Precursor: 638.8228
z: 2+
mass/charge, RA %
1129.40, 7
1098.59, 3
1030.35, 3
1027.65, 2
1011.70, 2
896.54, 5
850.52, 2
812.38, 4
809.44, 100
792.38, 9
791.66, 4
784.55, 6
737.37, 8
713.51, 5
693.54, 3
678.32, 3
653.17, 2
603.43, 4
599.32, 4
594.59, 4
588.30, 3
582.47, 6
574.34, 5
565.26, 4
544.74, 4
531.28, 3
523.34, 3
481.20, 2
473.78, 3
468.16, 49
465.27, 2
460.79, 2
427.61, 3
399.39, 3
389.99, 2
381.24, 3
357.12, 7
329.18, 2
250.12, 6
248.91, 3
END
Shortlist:
* LGANAILGVSMAC[Carbamidomethyl] 99%
Modifications: carbamidomethylation on C13
Elemental formula: C53H93N15O17S2
Calculated monoisotopic mass: 1275.6315 Da
Precursor error: -0.4 ppm
Intensity explained: 65%
Cleavages seen: 6 of 12
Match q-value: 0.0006
Protein match: Enolase (eno, P37869)
Organism: Bacillus subtilis
Order taken from the database: L1-A5, L7-V9
Explained peaks: {"y2": 250.12, "y3": 381.24, "a5": 399.39, "y4": 468.16, "b6-NH3": 523.34, "y7": 737.37, "b9-NH3": 792.38, "b9": 809.44, "y8": 850.52, "b10": 896.54, "b11": 1027.65, "b12": 1098.59}

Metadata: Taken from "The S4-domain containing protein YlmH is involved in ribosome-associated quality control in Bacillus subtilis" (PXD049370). The analysed material came from Bacillus subtilis subsp. subtilis str. 168. FLAG-tagged protein pulled down with anti-FLAG M2 beads from LB-grown cells, SDS-PAGE, in-gel trypsin digestion, C18 cleanup; Easy-nLC 1200, 50 cm C18 column, 60 min gradient, Q Exactive Plus, HCD, label-free. Recorded for this sample: strain: 168; material: cells; medium: LB; extract: anti-FLAG affinity pull-down, in-gel tryptic digest. The digestion used trypsin. The instrument in this experiment was Q Exactive Plus. MS2 resolution: low (0.5 m/z tolerance).